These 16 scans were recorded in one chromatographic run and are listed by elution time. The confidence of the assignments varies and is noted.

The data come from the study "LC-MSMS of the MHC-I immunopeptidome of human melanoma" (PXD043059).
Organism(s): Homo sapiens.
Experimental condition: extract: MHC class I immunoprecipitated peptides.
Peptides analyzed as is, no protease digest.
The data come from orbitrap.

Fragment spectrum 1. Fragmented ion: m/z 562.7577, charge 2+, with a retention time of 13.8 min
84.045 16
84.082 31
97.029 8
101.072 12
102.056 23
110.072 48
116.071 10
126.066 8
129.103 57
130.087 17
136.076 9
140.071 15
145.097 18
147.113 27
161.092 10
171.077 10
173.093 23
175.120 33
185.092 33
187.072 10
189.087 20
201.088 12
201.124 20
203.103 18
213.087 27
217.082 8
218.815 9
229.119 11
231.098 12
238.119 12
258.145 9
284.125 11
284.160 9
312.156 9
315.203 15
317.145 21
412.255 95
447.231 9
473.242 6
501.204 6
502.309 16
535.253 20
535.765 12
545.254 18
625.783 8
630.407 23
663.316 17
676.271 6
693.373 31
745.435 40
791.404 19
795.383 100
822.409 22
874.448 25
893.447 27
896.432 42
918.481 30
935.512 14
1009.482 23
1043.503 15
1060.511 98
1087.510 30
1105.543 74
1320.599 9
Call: DAM[+15.9949]KQMQEK (90%)
PTMs: oxidation on M3
Calculated monoisotopic mass: 1123.5002 Da
Interpreted peaks:
- 84.045: imm. E-H2O
- 84.082: imm. K-NH3
- 101.072: imm. Q
- 102.056: imm. E
- 129.103: y1-H2O
- 130.087: y1-NH3
- 147.113: y1
- 187.072: b2
- 258.145: y2-H2O
- 535.253: y4
- 663.316: y5
- 791.404: y6
- 874.448: y7-CH4SO
- 1009.482: y8

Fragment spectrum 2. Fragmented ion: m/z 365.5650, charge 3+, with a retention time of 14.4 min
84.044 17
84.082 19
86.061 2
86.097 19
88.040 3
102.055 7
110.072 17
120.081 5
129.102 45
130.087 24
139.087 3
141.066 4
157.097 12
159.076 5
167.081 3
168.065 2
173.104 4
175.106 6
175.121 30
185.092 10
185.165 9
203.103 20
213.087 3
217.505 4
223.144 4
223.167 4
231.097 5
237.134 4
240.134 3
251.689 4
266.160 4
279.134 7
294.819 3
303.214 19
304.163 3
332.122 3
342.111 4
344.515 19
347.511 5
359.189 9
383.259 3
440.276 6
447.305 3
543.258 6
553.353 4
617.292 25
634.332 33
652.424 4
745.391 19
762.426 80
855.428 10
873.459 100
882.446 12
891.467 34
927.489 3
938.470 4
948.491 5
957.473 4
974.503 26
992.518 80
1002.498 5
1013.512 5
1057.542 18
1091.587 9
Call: NSKLVIHKR (90%)
PTMs: none
Calculated monoisotopic mass: 1093.6720 Da
Interpreted peaks:
- 84.082: imm. K-NH3
- 86.097: imm. L/I
- 110.072: imm. H
- 175.121: y1
- 303.214: y2
- 383.259: y6++
- 440.276: y3
- 447.305: y7++
- 553.353: y4
- 652.424: y5

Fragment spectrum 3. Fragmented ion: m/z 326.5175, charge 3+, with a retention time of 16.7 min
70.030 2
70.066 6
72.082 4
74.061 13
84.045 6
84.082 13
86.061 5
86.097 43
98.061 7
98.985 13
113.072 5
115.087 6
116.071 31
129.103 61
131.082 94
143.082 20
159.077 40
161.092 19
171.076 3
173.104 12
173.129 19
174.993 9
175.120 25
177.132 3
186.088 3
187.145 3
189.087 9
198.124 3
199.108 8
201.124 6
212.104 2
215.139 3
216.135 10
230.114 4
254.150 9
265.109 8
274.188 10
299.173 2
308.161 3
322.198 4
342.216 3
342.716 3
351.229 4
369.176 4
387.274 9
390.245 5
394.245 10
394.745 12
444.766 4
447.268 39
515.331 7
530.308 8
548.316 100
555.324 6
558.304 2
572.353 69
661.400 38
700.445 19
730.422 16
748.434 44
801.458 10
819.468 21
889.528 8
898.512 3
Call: SAASLTGSKR (99%)
PTMs: none
Calculated monoisotopic mass: 976.5302 Da
Interpreted peaks:
- 74.061: imm. T
- 84.082: imm. K-NH3
- 86.097: imm. L/I
- 115.087: int AA-CO
- 131.082: a2
- 143.082: int AA
- 159.077: b2
- 173.129: int SL-CO
- 175.120: y1
- 187.145: int LT-CO
- 198.124: int SK-H2O
- 201.124: int SL
- 212.104: b3-H2O
- 215.139: int LT
- 216.135: int SK
- 230.114: b3
- 322.198: y6-H2O++
- 390.245: y3
- 447.268: y4
- 530.308: y5-H2O
- 548.316: y5
- 661.400: y6
- 730.422: y7-H2O
- 748.434: y7
- 801.458: y8-H2O
- 819.468: y8
Likely also present: STSKGQLVR (3+, m/z 325.86): b2 189.087, y2 274.188, y3 387.274, y4 515.331, y5 572.353, y6 700.445

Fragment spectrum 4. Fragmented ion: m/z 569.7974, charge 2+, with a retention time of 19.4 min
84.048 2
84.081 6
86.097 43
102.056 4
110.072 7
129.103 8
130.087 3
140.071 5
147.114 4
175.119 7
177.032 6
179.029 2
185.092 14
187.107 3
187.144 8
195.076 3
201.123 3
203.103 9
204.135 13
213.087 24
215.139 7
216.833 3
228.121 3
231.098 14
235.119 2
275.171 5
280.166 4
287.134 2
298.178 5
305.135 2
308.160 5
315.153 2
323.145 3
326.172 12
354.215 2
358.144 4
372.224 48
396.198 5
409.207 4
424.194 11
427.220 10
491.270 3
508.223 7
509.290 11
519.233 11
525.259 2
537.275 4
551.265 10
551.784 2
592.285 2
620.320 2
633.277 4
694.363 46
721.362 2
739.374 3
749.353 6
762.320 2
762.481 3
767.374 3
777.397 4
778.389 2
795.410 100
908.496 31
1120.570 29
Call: ETITGQHPAGK (99%)
PTMs: none
Calculated monoisotopic mass: 1137.5778 Da
Interpreted peaks:
- 84.081: imm. K-NH3
- 86.097: imm. L/I
- 102.056: a1
- 110.072: imm. H
- 129.103: y1-H2O
- 130.087: y1-NH3
- 147.114: y1
- 187.107: y2-NH3
- 187.144: int TI-CO
- 203.103: a2
- 204.135: y2
- 213.087: b2-H2O
- 215.139: int TI
- 231.098: b2
- 235.119: int HP
- 275.171: y3
- 287.134: int TGQ
- 323.145: int GQH
- 326.172: b3-H2O
- 354.215: y4-H2O
- 372.224: y4
- 424.194: b8-NH3++
- 427.220: b4-H2O
- 509.290: y5
- 620.320: y6-NH3
- 694.363: y7
- 739.374: a7
- 749.353: b7-H2O
- 767.374: b7
- 777.397: y8-H2O
- 778.389: y8-NH3
- 795.410: y8
- 908.496: y9

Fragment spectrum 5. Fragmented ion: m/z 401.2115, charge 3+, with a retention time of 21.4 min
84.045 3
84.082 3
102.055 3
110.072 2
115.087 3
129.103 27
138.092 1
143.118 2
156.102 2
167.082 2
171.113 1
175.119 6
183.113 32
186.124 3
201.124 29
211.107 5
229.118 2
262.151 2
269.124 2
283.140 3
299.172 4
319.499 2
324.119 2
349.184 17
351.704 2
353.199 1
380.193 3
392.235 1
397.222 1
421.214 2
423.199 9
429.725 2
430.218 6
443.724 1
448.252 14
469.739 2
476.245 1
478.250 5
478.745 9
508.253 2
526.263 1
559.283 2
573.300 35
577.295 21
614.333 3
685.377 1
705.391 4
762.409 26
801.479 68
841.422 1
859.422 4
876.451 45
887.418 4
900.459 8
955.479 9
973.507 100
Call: EVPNGKEVSSR (99%)
PTMs: none
Calculated monoisotopic mass: 1200.6099 Da
Interpreted peaks:
- 84.045: imm. E-H2O
- 84.082: imm. K-NH3
- 102.055: a1
- 175.119: y1
- 186.124: int GK
- 201.124: a2
- 211.107: b2-H2O
- 229.118: b2
- 262.151: y2
- 269.124: int PNG
- 349.184: y3
- 353.199: y6++
- 397.222: int PNGK
- 429.725: y8-H2O++
- 430.218: y8-NH3++
- 448.252: y4
- 478.250: y9-H2O++
- 478.745: y9-NH3++
- 526.263: int PNGKE
- 559.283: y5-H2O
- 577.295: y5
- 705.391: y6
- 762.409: y7
- 859.422: y8-NH3
- 876.451: y8
- 973.507: y9

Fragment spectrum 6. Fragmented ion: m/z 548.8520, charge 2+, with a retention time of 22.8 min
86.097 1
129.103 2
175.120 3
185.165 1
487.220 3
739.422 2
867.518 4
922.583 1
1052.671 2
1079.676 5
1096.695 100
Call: IVKGPRGTLR (60%)
Interpreted peaks:
- 86.097: imm. L/I
- 175.120: y1
- 185.165: a2
- 739.422: y7-NH3
- 867.518: y8-NH3
- 922.583: b9
- 1096.695: parent

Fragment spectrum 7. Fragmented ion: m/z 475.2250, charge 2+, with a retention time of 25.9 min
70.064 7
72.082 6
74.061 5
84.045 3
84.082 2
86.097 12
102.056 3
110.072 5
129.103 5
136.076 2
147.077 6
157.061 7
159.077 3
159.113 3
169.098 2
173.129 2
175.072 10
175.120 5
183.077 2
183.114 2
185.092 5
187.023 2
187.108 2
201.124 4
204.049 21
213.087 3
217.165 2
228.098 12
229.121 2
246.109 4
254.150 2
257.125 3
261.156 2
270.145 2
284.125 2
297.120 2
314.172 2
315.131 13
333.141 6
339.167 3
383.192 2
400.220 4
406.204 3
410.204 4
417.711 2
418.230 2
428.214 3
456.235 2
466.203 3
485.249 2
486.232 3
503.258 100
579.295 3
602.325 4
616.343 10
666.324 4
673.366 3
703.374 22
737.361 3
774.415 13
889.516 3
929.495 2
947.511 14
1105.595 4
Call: DPASIM[+15.9949]SGR (90%)
PTMs: oxidation on M6
Calculated monoisotopic mass: 948.4335 Da
Interpreted peaks:
- 70.064: imm. P
- 86.097: imm. L/I
- 175.120: y1
- 185.092: a2
- 213.087: b2
- 284.125: b3
- 417.711: y8++
- 466.203: y4
- 579.295: y5
- 602.325: y6-CH4SO
- 666.324: y6
- 673.366: y7-CH4SO
- 737.361: y7

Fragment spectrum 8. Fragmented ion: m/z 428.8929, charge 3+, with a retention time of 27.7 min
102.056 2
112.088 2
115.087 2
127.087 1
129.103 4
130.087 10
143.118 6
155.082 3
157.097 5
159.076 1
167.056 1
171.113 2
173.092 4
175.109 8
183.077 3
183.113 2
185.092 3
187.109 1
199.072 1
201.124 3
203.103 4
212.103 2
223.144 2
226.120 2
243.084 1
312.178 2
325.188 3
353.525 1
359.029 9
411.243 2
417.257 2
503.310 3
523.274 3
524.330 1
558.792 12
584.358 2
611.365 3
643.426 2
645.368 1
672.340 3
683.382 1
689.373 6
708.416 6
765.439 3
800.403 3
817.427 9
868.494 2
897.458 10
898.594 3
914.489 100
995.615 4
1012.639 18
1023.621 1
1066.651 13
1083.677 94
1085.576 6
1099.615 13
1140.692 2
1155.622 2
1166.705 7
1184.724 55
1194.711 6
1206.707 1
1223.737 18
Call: EAGLPQGEARTR (90%)
PTMs: none
Calculated monoisotopic mass: 1283.6582 Da
Interpreted peaks:
- 102.056: a1
- 112.088: imm. R-NH3
- 173.092: a2
- 183.077: b2-H2O
- 503.310: y4
- 672.340: y6-NH3
- 689.373: y6
- 800.403: y7-NH3
- 817.427: y7
- 897.458: y8-NH3
- 914.489: y8
- 1155.622: y11

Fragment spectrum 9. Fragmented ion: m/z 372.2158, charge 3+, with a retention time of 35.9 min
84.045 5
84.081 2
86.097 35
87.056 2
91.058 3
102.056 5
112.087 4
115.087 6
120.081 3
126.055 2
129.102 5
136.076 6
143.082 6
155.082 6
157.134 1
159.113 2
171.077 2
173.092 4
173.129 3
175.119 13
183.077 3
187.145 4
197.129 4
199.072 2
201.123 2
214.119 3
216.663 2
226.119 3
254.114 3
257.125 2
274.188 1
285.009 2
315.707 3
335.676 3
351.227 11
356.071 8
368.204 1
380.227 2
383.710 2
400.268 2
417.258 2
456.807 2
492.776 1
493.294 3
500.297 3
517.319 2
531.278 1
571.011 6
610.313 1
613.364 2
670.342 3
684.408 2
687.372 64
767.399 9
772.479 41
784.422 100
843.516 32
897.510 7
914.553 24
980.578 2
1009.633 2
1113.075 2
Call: EAAAAALSVRR (99%)
PTMs: none
Calculated monoisotopic mass: 1113.6255 Da
Interpreted peaks:
- 84.045: imm. E-H2O
- 86.097: imm. L/I
- 102.056: a1
- 112.087: imm. R-NH3
- 115.087: int AA-CO
- 143.082: int AA
- 173.092: a2
- 173.129: int LS-CO
- 175.119: y1
- 183.077: b2-H2O
- 201.123: int LS
- 214.119: int AAA
- 254.114: b3-H2O
- 315.707: y5++
- 351.227: y6++
- 493.294: y10++
- 500.297: y4-NH3
- 517.319: y4
- 684.408: y6-NH3
- 772.479: y7
- 784.422: b9
- 843.516: y8
- 914.553: y9

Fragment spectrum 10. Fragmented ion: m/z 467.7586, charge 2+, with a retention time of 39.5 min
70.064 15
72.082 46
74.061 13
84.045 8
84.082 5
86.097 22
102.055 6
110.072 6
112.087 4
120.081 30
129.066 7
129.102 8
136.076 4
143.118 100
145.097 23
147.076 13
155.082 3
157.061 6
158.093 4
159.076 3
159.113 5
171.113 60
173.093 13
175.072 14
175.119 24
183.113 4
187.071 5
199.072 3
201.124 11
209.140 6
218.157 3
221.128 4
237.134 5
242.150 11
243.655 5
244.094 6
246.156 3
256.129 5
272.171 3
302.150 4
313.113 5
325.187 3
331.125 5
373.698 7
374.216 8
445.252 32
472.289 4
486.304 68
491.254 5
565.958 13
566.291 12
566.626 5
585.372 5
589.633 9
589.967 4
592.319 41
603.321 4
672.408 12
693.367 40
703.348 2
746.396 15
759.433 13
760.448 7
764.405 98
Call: AVATFAQAR (99%)
PTMs: none
Calculated monoisotopic mass: 933.5032 Da
Interpreted peaks:
- 72.082: imm. V
- 74.061: imm. T
- 84.045: imm. Q-NH3
- 112.087: imm. R-NH3
- 120.081: imm. F
- 143.118: a2
- 145.097: int AT-CO
- 155.082: int AT-H2O
- 158.093: y1-NH3
- 171.113: b2
- 173.093: int AT
- 175.119: y1
- 242.150: b3
- 246.156: y2
- 325.187: b4-H2O
- 373.698: y7-H2O++
- 374.216: y3
- 445.252: y4
- 592.319: y5
- 693.367: y6
- 746.396: y7-H2O
- 764.405: y7

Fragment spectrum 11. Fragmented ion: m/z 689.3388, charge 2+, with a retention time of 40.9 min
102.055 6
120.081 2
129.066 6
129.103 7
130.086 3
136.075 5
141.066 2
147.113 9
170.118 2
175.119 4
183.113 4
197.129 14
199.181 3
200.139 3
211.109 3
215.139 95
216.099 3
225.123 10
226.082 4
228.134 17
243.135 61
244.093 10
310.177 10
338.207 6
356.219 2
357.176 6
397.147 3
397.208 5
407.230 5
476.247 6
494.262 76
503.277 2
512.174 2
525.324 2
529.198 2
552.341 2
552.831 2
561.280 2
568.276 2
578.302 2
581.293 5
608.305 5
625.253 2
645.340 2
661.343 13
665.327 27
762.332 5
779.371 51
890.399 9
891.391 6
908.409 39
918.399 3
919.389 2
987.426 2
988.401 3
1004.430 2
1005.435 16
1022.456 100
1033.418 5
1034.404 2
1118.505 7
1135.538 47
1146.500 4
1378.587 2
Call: EIINENGNPSYK (99%)
PTMs: none
Calculated monoisotopic mass: 1376.6572 Da
Interpreted peaks:
- 102.055: a1
- 129.103: y1-H2O
- 130.086: y1-NH3
- 136.075: imm. Y
- 147.113: y1
- 200.139: int IN-CO
- 215.139: a2
- 216.099: int NE-CO
- 225.123: b2-H2O
- 226.082: int NE-H2O
- 228.134: int IN
- 243.135: b2
- 244.093: int NE
- 310.177: y2
- 338.207: b3-H2O
- 356.219: b3
- 357.176: int INE
- 397.208: y3
- 476.247: y4-H2O
- 494.262: y4
- 568.276: y10++
- 581.293: b5-H2O
- 608.305: y5
- 665.327: y6
- 779.371: y7
- 890.399: y8-H2O
- 891.391: y8-NH3
- 908.409: y8
- 1005.435: y9-NH3
- 1022.456: y9
- 1118.505: y10-NH3
- 1135.538: y10

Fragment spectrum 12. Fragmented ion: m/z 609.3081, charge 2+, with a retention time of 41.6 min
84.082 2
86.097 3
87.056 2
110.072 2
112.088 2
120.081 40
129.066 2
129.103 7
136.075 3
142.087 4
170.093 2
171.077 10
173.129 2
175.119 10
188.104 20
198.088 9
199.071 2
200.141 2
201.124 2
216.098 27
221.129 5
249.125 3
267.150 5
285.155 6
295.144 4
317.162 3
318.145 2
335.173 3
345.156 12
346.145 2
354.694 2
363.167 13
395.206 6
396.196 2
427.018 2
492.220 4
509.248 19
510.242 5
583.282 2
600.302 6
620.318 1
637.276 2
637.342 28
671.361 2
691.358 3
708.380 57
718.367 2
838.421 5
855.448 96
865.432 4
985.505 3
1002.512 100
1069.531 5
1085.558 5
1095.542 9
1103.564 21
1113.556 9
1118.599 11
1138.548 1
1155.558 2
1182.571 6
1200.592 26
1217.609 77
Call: NTFFAKNGYR (99%)
PTMs: none
Calculated monoisotopic mass: 1216.5989 Da
Interpreted peaks:
- 84.082: imm. K-NH3
- 87.056: a1
- 112.088: imm. R-NH3
- 120.081: imm. F
- 136.075: imm. Y
- 175.119: y1
- 188.104: a2
- 198.088: b2-H2O
- 199.071: b2-NH3
- 200.141: int AK
- 216.098: b2
- 221.129: int TF-CO
- 249.125: int TF
- 267.150: int FF-CO
- 295.144: int FF
- 335.173: a3
- 345.156: b3-H2O
- 354.694: y6++
- 363.167: b3
- 395.206: y3
- 492.220: b4-H2O
- 509.248: y4
- 600.302: parent-H2O++
- 620.318: y5-NH3
- 637.342: y5
- 691.358: b6-H2O
- 708.380: y6
- 838.421: y7-NH3
- 855.448: y7
- 1002.512: y8
- 1085.558: y9-H2O
- 1103.564: y9
- 1217.609: parent

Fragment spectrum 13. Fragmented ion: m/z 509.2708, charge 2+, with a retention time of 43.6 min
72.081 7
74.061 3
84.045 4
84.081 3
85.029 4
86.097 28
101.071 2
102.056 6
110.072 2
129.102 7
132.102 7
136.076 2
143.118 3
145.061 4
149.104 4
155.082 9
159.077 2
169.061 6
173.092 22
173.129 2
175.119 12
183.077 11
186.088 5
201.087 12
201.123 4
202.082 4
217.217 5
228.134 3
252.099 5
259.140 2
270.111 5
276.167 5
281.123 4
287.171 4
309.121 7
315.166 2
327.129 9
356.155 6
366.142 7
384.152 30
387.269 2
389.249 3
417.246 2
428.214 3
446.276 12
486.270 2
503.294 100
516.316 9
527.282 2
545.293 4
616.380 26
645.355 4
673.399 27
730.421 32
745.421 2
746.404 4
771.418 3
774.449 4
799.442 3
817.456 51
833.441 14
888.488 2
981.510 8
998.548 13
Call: EASGGLGGLTR (99%)
PTMs: none
Calculated monoisotopic mass: 1016.5251 Da
Interpreted peaks:
- 74.061: imm. T
- 84.045: imm. E-H2O
- 86.097: imm. L/I
- 102.056: a1
- 145.061: int SG
- 159.077: int AS
- 173.092: a2
- 175.119: y1
- 183.077: b2-H2O
- 201.087: b2
- 202.082: int SGG
- 228.134: int GGL
- 259.140: y2-NH3
- 270.111: b3-H2O
- 276.167: y2
- 315.166: int SGGL
- 327.129: b4-H2O
- 384.152: b5-H2O
- 389.249: y3
- 446.276: y4
- 486.270: y5-NH3
- 503.294: y5
- 616.380: y6
- 673.399: y7
- 730.421: y8
- 799.442: y9-H2O
- 817.456: y9
- 888.488: y10

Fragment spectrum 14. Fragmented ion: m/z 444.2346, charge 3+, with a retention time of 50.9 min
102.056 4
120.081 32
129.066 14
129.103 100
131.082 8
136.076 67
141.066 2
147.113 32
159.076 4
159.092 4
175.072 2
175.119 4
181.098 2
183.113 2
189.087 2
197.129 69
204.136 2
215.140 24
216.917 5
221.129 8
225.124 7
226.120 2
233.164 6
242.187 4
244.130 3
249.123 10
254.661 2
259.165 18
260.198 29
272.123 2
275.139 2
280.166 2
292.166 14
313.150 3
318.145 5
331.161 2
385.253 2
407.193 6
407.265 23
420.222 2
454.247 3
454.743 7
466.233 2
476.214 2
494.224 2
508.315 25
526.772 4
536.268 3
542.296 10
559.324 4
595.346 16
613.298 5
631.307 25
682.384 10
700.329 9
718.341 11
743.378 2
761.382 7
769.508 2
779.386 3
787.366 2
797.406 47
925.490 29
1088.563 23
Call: EIYKDSSTFLK (99%)
PTMs: none
Calculated monoisotopic mass: 1329.6816 Da
Interpreted peaks:
- 102.056: a1
- 120.081: imm. F
- 129.103: y1-H2O
- 136.076: imm. Y
- 147.113: y1
- 175.072: int SS
- 189.087: int ST
- 204.136: y3++
- 215.140: a2
- 221.129: int TF-CO
- 225.124: b2-H2O
- 242.187: y2-H2O
- 244.130: int KD
- 249.123: int TF
- 254.661: y4++
- 260.198: y2
- 292.166: int YK
- 313.150: int KDS-H2O
- 331.161: int KDS
- 407.193: int YKD
- 407.265: y3
- 454.247: y8-H2O++
- 454.743: y8-NH3++
- 494.224: int YKDS
- 508.315: y4
- 536.268: y9-NH3++
- 595.346: y5
- 631.307: b5-H2O
- 682.384: y6
- 718.341: b6-H2O
- 797.406: y7
- 1088.563: y9

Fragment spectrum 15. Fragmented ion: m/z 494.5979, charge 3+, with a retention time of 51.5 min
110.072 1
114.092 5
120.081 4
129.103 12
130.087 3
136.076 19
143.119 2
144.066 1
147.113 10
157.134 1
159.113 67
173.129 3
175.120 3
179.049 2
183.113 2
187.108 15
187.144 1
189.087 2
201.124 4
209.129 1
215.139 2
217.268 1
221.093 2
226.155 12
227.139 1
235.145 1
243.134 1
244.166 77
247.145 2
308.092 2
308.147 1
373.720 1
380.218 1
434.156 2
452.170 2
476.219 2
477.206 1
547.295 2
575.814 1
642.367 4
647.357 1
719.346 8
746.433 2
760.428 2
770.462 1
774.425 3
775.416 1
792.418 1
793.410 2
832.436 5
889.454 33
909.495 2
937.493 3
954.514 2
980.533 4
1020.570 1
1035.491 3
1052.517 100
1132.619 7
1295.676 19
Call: SVYGLGRQVYDPK (90%)
PTMs: none
Calculated monoisotopic mass: 1480.7674 Da
Interpreted peaks:
- 129.103: y1-H2O
- 130.087: y1-NH3
- 136.076: imm. Y
- 147.113: y1
- 159.113: a2
- 187.108: b2
- 221.093: int YG
- 226.155: y2-H2O
- 227.139: y2-NH3
- 244.166: y2
- 1132.619: y10
- 1295.676: y11

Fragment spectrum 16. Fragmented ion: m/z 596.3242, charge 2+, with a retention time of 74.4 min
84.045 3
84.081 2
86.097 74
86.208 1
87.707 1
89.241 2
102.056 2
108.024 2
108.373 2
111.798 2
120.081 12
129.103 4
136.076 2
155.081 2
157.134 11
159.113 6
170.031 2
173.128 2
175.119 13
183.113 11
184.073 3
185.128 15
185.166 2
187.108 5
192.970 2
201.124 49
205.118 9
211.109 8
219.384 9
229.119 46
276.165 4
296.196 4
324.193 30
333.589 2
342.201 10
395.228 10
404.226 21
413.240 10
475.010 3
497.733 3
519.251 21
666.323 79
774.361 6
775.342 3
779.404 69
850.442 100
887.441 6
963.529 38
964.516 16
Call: EVIALFDQTR (99%)
PTMs: none
Calculated monoisotopic mass: 1190.6295 Da
Interpreted peaks:
- 84.045: imm. E-H2O
- 86.097: imm. L/I
- 102.056: a1
- 120.081: imm. F
- 157.134: int IA-CO
- 175.119: y1
- 185.128: int IA
- 201.124: a2
- 211.109: b2-H2O
- 229.119: b2
- 276.165: y2
- 324.193: b3-H2O
- 342.201: b3
- 395.228: b4-H2O
- 404.226: y3
- 413.240: b4
- 519.251: y4
- 666.323: y5
- 779.404: y6
- 850.442: y7
- 963.529: y8